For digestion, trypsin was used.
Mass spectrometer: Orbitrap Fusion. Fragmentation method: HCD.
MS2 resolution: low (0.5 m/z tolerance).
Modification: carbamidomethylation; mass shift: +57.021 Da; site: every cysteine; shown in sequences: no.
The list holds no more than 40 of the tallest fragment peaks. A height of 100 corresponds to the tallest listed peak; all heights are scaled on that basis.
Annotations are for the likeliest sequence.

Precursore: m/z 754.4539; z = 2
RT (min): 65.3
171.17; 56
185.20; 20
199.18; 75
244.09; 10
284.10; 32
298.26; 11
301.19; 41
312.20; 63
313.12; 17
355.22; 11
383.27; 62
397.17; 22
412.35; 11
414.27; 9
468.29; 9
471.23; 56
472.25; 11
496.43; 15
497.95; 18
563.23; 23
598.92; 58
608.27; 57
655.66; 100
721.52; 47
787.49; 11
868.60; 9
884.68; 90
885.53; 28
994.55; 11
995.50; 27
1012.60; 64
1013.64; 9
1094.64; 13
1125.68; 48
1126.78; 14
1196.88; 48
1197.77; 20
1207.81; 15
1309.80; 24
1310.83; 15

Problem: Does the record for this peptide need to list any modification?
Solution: No modifications to list.

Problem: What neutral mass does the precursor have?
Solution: It comes to 1506.893 Da, via (m/z − 1.00728) × 2.

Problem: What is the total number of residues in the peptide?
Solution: 14 residues long.

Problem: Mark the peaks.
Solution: 244.09: y2 +PK, 301.19: y3 +G, 414.27: y4 +I, 471.23: y5 +G, 608.27: y6 +H, 721.52: y7 +I, 884.68: y8 +Y, 1012.60: y9 +Q, 1125.68: y10 +L, 563.23: y10^2, 1196.88: y11 +A, 598.92: y11^2, 1309.80: y12 +I, 655.66: y12^2, 199.18: b2 +VV, 312.20: b3 +I, 383.27: b4 +A, 496.43: b5 +L, 787.49: b7 +QY, 1094.64: b10 +IHG, 1207.81: b11 +I, 994.55: y9-18, 995.50: y9-17, 171.17: a2, 355.22: a4, 468.29: a5, 472.25: y5 M+1, 885.53: y8 M+1, 1013.64: y9 M+1, 1126.78: y10 M+1, 1197.77: y11 M+1, 1310.83: y12 M+1

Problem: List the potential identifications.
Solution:
- VVIALQYIHGIGPK	99%

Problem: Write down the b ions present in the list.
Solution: b2, b3, b4, b5, b7, b10 and b11.

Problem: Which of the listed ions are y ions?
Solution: y2, y3, y4, y5, y6, y7, y8, y9, y10, y11 and y12.

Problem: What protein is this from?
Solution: Small ribosomal subunit protein uS13 (rpsM, A9W4R8), residues 15 to 28.

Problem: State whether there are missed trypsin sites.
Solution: None present.